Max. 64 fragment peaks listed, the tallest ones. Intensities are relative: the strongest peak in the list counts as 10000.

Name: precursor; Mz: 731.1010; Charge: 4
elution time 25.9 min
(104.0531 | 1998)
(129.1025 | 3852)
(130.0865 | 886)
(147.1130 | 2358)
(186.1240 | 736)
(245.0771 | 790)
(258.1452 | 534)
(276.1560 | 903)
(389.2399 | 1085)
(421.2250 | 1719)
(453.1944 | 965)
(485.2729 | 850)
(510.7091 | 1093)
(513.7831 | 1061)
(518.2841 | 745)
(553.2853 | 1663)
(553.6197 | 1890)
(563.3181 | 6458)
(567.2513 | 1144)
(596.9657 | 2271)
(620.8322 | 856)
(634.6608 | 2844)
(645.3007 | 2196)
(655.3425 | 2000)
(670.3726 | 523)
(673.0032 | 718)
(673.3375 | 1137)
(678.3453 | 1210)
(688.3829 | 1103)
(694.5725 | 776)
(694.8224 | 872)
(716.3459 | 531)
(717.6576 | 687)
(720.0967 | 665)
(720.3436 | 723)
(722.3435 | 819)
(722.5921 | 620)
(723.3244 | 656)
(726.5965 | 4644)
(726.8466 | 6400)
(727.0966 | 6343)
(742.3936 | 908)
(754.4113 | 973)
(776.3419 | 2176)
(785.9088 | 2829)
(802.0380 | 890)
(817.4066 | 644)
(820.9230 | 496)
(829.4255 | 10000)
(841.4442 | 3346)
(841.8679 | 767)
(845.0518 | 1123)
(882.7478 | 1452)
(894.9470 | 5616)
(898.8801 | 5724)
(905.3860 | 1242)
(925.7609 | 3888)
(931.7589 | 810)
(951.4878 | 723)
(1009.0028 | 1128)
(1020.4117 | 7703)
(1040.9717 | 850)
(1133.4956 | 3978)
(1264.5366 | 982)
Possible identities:
1) (pyro)-QFRTEMEDLMSSKDDVGKSVHELEK (0.99)
Chemical formula: C123H197N33O45S2 | Share of listed intensity explained: 92% | Bond coverage: 20 of 24 | Source protein: Myosin-9 (MYH9, P35579) | Protein positions: 1501-1525 | Residues the ladder does not order: Q1-E5
Peak identities: [(104.0531, "Imm-M"), (129.1025, "y1-18"), (130.0865, "y1-17"), (147.1130, "y1"), (186.1240, "int. GK"), (245.0771, "int. ED"), (258.1452, "y2-18"), (276.1560, "y2"), (389.2399, "y3"), (421.2250, "y7^2"), (453.1944, "b7^2"), (485.2729, "y8^2"), (510.7091, "b8^2"), (513.7831, "y9^2"), (518.2841, "y4"), (553.2853, "y15^3"), (553.6197, "y15^3 M+1"), (563.3181, "y10^2"), (567.2513, "b9^2"), (596.9657, "y16^3"), (620.8322, "y11^2"), (634.6608, "y17^3"), (645.3007, "b5"), (655.3425, "y5"), (673.0032, "y18^3"), (673.3375, "y18^3 M+1"), (678.3453, "y12^2"), (723.3244, "b19^3"), (726.5965, "parent-18^4"), (726.8466, "parent-17^4"), (727.0966, "parent-17^4 M+1"), (742.3936, "y13^2"), (754.4113, "y6"), (776.3419, "b6"), (785.9088, "y14^2"), (802.0380, "b21^3"), (829.4255, "y15^2"), (841.4442, "y7"), (845.0518, "b22^3"), (882.7478, "b23^3"), (894.9470, "y16^2"), (898.8801, "b15^2"), (905.3860, "b7"), (925.7609, "b24^3"), (951.4878, "y17^2"), (1009.0028, "y18^2"), (1020.4117, "b8"), (1040.9717, "b18^2"), (1133.4956, "b9"), (1264.5366, "b10")]

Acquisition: In terms of species, the sample is from Homo sapiens. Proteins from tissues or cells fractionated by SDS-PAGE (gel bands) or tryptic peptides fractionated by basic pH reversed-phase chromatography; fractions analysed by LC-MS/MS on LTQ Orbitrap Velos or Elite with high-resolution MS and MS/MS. Recorded for this sample: clinical group: histologically normal; time: fetal; material: ovary; extract: basic reversed-phase peptide fractionation; method: basic reversed-phase fractionation, LTQ Orbitrap Velos; fraction: 06. The sample was digested using trypsin. Fragmented using HCD.